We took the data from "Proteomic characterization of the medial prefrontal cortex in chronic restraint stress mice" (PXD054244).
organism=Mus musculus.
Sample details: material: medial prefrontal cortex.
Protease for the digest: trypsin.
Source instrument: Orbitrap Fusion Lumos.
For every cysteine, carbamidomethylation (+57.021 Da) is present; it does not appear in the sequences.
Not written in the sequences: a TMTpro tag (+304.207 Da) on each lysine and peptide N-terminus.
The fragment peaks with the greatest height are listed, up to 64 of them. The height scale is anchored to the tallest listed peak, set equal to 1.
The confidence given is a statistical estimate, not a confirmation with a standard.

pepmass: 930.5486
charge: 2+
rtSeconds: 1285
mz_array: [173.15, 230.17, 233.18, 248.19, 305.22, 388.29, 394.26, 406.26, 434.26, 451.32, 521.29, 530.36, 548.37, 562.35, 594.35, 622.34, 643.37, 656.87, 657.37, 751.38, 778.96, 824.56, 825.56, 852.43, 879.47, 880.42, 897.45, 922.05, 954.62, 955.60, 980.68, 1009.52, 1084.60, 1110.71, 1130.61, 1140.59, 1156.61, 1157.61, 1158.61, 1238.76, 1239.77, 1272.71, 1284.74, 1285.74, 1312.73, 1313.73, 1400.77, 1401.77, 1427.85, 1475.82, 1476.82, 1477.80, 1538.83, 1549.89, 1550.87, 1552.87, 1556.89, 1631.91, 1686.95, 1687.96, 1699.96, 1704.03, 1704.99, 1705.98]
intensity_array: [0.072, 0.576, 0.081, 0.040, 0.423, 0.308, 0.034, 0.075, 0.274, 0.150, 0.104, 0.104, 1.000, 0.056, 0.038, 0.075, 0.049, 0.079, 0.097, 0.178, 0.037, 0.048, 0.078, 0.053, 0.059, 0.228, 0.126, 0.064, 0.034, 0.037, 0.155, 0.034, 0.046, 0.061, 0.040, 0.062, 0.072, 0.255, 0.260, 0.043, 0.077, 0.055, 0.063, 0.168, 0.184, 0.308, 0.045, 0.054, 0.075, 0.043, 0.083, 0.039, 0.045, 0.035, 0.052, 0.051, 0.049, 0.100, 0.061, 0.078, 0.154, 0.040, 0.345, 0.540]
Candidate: ESTEEKPK, 99%
Modifications: only the fixed ones | Monoisotopic mass: 1859.0822 Da | Precursor mass error: +0.3 ppm | Bond coverage: 7 of 7 | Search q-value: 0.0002 | Protein's organism: Mus musculus | Precursor neutral mass: 1859.083 Da | Order taken from the database: none
Fragment matches: 305.22 -> cleaved tag, 406.26 -> a1, 434.26 -> b1, 451.32 -> y1, 521.29 -> b2, 530.36 -> y2-18, 548.37 -> y2, 594.35 -> a3, 622.34 -> b3, 656.87 -> b6^2, 657.37 -> b6^2 isotope, 751.38 -> b4, 852.43 -> a5, 880.42 -> b5, 980.68 -> y3, 1238.76 -> y5, 1284.74 -> a6, 1312.73 -> b6